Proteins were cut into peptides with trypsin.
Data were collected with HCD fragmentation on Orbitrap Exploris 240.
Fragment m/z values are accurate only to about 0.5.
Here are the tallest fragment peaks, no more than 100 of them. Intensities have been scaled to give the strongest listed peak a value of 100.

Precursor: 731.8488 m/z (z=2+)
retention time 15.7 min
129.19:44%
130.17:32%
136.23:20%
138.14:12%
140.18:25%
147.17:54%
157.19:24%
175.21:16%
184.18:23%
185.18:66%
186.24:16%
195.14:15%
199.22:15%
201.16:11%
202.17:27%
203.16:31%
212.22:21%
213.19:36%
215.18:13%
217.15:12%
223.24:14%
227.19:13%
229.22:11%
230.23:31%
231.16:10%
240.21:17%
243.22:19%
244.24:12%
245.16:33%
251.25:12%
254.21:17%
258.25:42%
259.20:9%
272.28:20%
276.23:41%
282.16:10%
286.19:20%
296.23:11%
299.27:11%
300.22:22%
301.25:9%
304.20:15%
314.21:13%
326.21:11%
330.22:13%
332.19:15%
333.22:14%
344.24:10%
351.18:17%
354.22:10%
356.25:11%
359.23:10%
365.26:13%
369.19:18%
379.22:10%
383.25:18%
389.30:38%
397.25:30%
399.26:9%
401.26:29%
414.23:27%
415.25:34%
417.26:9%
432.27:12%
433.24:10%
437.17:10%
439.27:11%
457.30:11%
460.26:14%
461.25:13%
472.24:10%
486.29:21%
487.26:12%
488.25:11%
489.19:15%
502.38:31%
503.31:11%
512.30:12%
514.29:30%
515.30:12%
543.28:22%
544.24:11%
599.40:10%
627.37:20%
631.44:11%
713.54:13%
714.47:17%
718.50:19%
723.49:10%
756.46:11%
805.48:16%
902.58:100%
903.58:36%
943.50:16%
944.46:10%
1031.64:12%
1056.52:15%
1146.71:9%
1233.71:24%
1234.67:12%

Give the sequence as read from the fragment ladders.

The neutral mass is 1461.683 Da for the 2+ precursor at m/z 731.8488.

y ladder, read from the C-terminal end, beginning with water plus a proton (19.018):
y1 147.17: +128.15 = K/Q
y2 276.23: +129.06 = E
y3 389.30: +113.07 = L/I
y4 502.38: +113.08 = L/I
y5 631.44: +129.06 = E
y6 718.50: +87.06 = S
y7 805.48: +86.98 = S
y8 902.58: +97.10 = P
y9 1031.64: +129.06 = E
y10 1146.71: +115.07 = D
y11 1233.71: +87.00 = S
From the end of the y ladder to the whole peptide (MH+): 228.98 = a mass that would fit D + N, or K/Q + T

Beginning at a proton (1.007), read the b ions from the N-terminus:
b2 230.23: +229.22 = a mass that would fit D + N, or K/Q + T
b4 432.27: +202.04 = a mass that would fit A + M, or C + V, or D + S, or T + T

From these steps alone: [229.22]SDEPSSELLE(K/Q). Each L may be isoleucine.

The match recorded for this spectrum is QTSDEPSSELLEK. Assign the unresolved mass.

- QT: calculated 229.106, observed 229.22
Whole peptide: calculated 1461.683 Da, measured 1461.683.

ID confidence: 0.99
Assignments: 147.17 y1 | 276.23 y2 | 389.30 y3 | 502.38 y4 | 631.44 y5 | 718.50 y6 | 805.48 y7 | 902.58 y8 | 1031.64 y9 | 1146.71 y10 | 1233.71 y11 | 230.23 b2 | 432.27 b4 | 129.19 y1-H2O | 258.25 y2-H2O | 212.22 b2-H2O | 213.19 b2-NH3 | 299.27 b3-H2O | 300.22 b3-NH3 | 414.23 b4-H2O | 415.25 b4-NH3 | 543.28 b5-H2O | 943.50 b9-H2O | 1056.52 b10-H2O | 202.17 a2 | 503.31 y4 iso1 | 903.58 y8 iso1 | 1234.67 y11 iso1